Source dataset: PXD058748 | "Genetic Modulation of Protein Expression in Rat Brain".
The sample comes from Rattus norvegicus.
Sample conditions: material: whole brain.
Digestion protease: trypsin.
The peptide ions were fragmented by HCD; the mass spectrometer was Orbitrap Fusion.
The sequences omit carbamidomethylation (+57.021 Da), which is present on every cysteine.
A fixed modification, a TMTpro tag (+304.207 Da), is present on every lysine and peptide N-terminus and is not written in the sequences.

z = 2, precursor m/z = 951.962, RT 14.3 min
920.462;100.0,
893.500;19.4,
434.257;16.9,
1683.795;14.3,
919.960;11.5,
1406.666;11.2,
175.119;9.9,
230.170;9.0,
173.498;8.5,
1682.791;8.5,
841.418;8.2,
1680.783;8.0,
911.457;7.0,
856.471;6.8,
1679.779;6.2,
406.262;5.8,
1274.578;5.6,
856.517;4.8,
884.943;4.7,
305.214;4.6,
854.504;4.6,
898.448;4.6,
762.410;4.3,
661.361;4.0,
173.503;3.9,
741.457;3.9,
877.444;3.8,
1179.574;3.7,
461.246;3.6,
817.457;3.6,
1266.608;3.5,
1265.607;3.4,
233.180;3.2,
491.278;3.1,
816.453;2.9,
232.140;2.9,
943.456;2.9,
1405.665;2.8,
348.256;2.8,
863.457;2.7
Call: EGM(ox)SNNSTTSISQAR
Match probability: 99%
Alternative assignments: none in contention
Mods: oxidation on M3 | Share of listed intensity explained: 23% | Bond coverage: 8 of 14 | Protein match: Guanine nucleotide-binding protein subunit gamma (Gng4, A0A8I6AF64) | Species: Rattus norvegicus | Stretches of unproven order: S4-S7, S10-I11, S12-A14
Fragment annotation: y1 at 175.119; y4 at 461.246; y6 at 661.361; y7 at 762.410; y8 at 863.457; y12 at 1265.607; b1 at 434.257; b2 at 491.278; y14-CH4SO at 1405.665; a1 at 406.262; precursor-CH4SO 2+ at 919.960; precursor-NH3 2+ at 943.456; whole tag at 305.214; y12 13C at 1266.608